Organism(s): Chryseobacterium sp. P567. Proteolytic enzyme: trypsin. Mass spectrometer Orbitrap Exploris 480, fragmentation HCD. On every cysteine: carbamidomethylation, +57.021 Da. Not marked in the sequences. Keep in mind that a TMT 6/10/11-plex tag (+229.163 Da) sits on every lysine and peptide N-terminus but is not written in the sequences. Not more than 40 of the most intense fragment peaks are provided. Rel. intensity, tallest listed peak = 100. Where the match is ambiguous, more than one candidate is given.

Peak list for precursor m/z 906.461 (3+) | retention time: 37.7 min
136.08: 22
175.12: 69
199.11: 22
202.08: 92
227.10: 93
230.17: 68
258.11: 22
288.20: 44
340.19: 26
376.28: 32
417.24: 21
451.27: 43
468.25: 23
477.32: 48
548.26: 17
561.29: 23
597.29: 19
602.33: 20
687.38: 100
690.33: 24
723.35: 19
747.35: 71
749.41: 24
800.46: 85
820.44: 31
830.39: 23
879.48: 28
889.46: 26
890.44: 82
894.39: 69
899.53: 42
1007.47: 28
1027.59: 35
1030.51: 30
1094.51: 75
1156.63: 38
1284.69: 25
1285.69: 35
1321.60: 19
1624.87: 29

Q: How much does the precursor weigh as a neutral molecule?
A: The expression (m/z − 1.00728) × 3 evaluates to 2716.361 Da.

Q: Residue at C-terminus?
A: Arginine, R.

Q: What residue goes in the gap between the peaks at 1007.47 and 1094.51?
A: The residue matching the gap of 87.04 is serine (S), residue mass 87.03.

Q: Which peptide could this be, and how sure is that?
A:
1. EAMEGM[Oxidation]LSPEIQEQVIGNVEIR, 0.99

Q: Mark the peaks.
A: 175.12 (y1), 199.11 (internal PE-CO), 227.10 (internal PE), 230.17 (cleaved tag), 258.11 (internal QE), 288.20 (y2), 340.19 (internal PEI), 417.24 (y3), 468.25 (internal PEIQ), 561.29 (b3), 597.29 (internal PEIQE), 687.38 (y6), 690.33 (b4), 747.35 (b5), 800.46 (y7), 830.39 (b6-CH4SO), 894.39 (b6), 899.53 (y8), 1007.47 (b7), 1027.59 (y9), 1030.51 (b8-CH4SO), 1094.51 (b8), 1156.63 (y10), 1284.69 (y11), 1285.69 (y11+i)

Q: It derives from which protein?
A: Translation initiation factor IF-2 (infB, A0A411DR33, Chryseobacterium indologenes), residues 879 to 900 (other genes whose proteins hold it: 1).

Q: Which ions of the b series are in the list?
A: b3, b4, b5, b6, b7 and b8.

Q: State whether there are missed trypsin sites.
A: No site was missed.